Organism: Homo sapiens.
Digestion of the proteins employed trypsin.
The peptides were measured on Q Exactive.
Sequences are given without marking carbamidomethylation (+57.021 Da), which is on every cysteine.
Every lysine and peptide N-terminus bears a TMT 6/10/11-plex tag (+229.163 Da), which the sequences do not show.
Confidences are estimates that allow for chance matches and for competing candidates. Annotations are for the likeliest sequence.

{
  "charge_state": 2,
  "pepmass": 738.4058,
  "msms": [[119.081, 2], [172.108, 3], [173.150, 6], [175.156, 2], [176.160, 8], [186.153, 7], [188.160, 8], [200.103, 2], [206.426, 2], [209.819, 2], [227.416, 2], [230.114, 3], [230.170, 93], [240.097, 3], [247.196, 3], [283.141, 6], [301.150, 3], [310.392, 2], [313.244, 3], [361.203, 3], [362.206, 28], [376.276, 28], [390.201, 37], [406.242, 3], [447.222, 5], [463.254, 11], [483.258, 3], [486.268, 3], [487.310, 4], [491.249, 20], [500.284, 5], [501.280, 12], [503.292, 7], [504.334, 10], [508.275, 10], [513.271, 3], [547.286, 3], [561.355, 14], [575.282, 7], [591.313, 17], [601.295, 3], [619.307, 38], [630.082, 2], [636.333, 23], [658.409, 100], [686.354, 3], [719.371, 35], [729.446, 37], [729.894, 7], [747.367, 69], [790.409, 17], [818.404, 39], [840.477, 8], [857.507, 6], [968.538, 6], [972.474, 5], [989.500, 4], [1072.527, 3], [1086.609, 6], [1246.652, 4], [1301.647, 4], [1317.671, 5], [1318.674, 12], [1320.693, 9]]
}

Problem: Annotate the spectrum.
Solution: 376.276 [y1 +K], 504.334 [y2 +Q], 561.355 [y3 +G], 658.409 [y4 +P], 729.446 [y5 +A], 857.507 [y6 +Q], 1086.609 [y8 +TQ], 390.201 [b1 +C], 491.249 [b2 +T], 619.307 [b3 +Q], 747.367 [b4 +Q], 818.404 [b5 +A], 972.474 [b7 +PG], 487.310 [y2-NH3], 840.477 [y6-NH3], 968.538 [y7-NH3], 601.295 [b3-H2O], 362.206 [a1], 463.254 [a2], 591.313 [a3], 719.371 [a4], 790.409 [a5], 729.894 [precursor-NH3(2+)], 172.108 [QA-CO internal], 200.103 [QA internal], 230.114 [TQ internal], 283.141 [PGQ internal], 230.170 [cleaved tag]

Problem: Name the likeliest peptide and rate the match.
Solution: CTQQAPGQK
Conf.: 99%
Not ruled out: none

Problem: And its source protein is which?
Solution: Talin-1 (TLN1, Q9Y490), residues 1353 to 1361 (not unique: other genes encoding it, 1).

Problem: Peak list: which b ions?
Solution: b1, b2, b3, b4, b5 and b7.

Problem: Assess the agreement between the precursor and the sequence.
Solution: The m/z should be 738.4057 in theory, so the error is +0.2 ppm.

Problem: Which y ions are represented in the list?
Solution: y1, y2, y3, y4, y5, y6 and y8.